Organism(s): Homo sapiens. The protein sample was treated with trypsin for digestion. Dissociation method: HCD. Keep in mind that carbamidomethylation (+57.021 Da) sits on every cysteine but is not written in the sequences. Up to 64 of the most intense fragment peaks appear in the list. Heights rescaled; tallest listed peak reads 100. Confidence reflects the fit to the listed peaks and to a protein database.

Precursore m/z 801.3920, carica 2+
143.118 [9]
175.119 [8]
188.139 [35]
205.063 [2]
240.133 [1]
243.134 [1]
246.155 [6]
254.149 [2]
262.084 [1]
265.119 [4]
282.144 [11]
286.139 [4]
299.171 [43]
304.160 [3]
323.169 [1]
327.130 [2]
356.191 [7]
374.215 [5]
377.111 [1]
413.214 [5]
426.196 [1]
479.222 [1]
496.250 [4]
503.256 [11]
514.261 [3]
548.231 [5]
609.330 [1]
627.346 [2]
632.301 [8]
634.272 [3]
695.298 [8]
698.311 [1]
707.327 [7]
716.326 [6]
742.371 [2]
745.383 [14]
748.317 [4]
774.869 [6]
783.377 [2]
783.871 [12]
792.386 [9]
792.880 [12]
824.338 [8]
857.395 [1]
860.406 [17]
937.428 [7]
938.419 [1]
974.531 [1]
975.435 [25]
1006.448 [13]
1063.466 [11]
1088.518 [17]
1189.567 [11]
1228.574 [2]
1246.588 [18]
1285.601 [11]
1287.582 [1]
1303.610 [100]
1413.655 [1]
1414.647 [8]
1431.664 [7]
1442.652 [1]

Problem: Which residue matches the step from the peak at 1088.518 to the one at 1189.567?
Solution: The gap is 101.049, which matches threonine (T), residue mass 101.048.

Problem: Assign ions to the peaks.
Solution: y_1 at 175.119 | y_2 at 246.155 | y_3 at 374.215 | y_4 at 503.256 | y_5 at 632.301 | y_6 at 745.383 | y_7 at 860.406 | y_8 at 975.435 | y_9 at 1088.518 | y_10 at 1189.567 | y_11 at 1246.588 | y_12 at 1303.610 | y_13 at 1431.664 | b_2 at 299.171 | b_3 at 356.191 | b_4 at 413.214 | b_5 at 514.261 | b_6 at 627.346 | b_7 at 742.371 | b_8 at 857.395 | b_11 at 1228.574 | y_12-H2O at 1285.601 | y_13-H2O at 1413.655 | y_13-NH3 at 1414.647 | y_13-H2O++ at 707.327 | b_2-NH3 at 282.144 | b_5-H2O at 496.250 | b_6-H2O at 609.330 | a_1 at 143.118 | p-H2O++ at 792.386 | p-NH3++ at 792.880 | internal LE at 243.134

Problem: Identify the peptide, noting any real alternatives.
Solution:
1. [Acetyl]-KQGGTLDDLEEQAR, probability 95%